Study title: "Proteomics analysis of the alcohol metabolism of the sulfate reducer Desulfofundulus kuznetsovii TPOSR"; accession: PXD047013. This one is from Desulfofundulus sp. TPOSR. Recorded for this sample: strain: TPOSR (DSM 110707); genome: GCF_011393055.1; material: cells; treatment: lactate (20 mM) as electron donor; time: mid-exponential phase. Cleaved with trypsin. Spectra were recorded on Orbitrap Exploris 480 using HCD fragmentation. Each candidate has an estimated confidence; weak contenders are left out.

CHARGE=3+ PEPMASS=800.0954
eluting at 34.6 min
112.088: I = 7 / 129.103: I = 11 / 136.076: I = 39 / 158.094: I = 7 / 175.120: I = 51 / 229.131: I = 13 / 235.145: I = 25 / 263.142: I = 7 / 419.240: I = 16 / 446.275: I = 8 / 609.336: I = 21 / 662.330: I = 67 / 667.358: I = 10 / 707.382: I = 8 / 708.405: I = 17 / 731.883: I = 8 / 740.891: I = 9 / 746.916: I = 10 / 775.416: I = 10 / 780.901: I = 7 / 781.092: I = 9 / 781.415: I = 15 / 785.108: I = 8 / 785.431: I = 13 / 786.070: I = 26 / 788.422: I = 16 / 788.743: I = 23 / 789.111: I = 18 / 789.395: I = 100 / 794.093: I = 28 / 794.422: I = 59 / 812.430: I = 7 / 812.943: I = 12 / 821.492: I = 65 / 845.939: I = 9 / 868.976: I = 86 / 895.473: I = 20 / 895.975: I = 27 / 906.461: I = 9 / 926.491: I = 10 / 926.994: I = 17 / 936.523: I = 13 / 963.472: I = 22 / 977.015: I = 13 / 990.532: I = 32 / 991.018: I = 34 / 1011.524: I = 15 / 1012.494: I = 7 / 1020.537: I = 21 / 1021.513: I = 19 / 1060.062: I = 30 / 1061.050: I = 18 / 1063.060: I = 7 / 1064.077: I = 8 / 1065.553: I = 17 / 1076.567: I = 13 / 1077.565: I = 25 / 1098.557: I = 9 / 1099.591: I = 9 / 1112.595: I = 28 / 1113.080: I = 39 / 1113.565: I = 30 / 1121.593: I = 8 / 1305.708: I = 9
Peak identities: 175.12 [y(1)], 446.28 [y(4)], 609.34 [y(5)], 708.41 [y(6)], 821.49 [y(7)], 936.52 [y(8)], 1065.55 [y(9)], 746.92 [y(13)²⁺], 812.43 [y(14)²⁺], 868.98 [y(15)²⁺], 926.49 [y(16)²⁺], 990.53 [y(17)²⁺], 263.14 [b(2)], 419.24 [b(3)], 662.33 [b(5)], 775.42 [b(6)], 906.46 [b(7)], 963.47 [b(8)], 1076.57 [b(9)], 667.36 [b(11)²⁺], 731.88 [b(12)²⁺], 789.40 [b(13)²⁺], 845.94 [b(14)²⁺], 895.47 [b(15)²⁺], 977.02 [b(16)²⁺], 1020.54 [b(17)²⁺], 1112.60 [b(19)²⁺], 158.09 [y(1)-NH3], 229.13 [y(2)-NH3], 1305.71 [y(11)-NH3], 1060.06 [y(18)-NH3²⁺], 1011.52 [b(17)-H2O²⁺], 235.15 [a(2)], 794.09 [precursor-H2O³⁺], 794.42 [precursor-NH3³⁺], 112.09 [immonium R-NH3], 136.08 [immonium Y], 895.98 [b(15)²⁺ iso1], 926.99 [y(16)²⁺ iso1]
Peptide candidates:
1. YVRQDLMGITREDLVYSIAR	almost certain
Mods: none
Calculated mass: 2397.2475 Da
Backbone bonds with an ion: 16 of 19
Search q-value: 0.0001
Residues the ladder does not order: Y1-V2, T10-R11, I18-A19